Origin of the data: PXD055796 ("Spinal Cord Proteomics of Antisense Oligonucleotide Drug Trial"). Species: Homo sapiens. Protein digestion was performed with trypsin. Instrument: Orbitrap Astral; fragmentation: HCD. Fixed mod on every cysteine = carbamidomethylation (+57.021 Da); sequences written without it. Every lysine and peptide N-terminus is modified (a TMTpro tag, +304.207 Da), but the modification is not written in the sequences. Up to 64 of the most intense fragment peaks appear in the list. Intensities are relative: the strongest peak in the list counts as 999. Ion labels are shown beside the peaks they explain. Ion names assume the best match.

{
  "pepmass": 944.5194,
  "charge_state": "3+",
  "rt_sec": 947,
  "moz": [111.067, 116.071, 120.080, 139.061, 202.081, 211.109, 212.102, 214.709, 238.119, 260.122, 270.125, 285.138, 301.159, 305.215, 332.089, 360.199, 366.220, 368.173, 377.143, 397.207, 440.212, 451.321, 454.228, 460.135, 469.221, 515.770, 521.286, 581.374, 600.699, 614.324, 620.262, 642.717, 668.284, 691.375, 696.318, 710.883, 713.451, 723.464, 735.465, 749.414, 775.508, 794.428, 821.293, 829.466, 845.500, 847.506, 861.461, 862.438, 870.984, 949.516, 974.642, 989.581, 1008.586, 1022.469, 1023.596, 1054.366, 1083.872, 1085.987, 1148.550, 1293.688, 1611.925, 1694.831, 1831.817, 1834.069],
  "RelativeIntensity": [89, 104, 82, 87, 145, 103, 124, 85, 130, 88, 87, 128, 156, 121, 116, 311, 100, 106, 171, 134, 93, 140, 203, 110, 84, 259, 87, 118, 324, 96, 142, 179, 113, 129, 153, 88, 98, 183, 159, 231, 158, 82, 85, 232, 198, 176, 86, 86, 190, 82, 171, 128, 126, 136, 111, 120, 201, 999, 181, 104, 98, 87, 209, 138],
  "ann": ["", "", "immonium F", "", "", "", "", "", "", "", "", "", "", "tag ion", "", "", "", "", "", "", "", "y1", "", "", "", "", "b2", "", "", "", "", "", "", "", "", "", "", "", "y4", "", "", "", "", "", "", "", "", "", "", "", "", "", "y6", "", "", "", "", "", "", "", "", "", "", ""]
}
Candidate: TDTPIESFPTVFAISWGQVK
Conf.: 60%
Precursor neutral mass: 2830.536 Da